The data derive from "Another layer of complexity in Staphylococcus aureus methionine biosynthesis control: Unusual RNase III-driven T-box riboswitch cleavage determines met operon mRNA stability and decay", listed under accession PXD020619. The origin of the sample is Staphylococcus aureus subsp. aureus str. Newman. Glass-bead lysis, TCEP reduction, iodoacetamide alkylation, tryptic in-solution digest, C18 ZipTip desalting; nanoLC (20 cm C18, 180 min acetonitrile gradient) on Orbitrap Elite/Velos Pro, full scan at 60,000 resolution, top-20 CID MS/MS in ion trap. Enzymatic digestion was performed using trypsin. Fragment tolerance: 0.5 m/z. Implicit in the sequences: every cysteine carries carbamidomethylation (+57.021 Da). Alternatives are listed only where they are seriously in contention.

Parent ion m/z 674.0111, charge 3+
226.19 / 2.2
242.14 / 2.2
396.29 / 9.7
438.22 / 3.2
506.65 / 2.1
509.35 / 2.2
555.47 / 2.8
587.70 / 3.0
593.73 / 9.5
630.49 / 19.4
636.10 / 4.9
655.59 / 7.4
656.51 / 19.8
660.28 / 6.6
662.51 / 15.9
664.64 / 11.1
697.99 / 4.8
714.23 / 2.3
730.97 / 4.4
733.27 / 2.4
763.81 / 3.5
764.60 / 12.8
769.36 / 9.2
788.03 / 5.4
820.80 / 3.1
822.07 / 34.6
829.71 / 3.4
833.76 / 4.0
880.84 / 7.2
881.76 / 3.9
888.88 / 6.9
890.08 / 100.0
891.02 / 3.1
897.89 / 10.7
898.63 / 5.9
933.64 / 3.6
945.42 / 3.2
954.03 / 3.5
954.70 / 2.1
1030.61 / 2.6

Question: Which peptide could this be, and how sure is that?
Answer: IQK(+8.01)DTDR(+10.01)DNFLTAEEAK(+8.01) 99%

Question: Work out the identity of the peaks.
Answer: [(226.19, "y2"), (555.47, "y5"), (769.36, "y7"), (1030.61, "y9"), (764.60, "y13++"), (822.07, "y14++"), (890.08, "y15++"), (593.73, "y15+++"), (954.03, "y16++"), (242.14, "b2"), (897.89, "b15++"), (933.64, "b16++"), (630.49, "y16-H2O+++"), (656.51, "y11++ or y6")]

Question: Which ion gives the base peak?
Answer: Identity of m/z 890.08: y15++ - the last 15 residues (KDTDRDNFLTAEEAK), charge 2+.

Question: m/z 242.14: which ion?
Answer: m/z 242.14 is assigned as b2, that is, the first 2 residues (IQ), charge 1+.

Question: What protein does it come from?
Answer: ATP-dependent Clp protease proteolytic subunit (clpP, A6QF76), residues 165 to 181.

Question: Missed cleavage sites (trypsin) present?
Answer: The peptide contains none.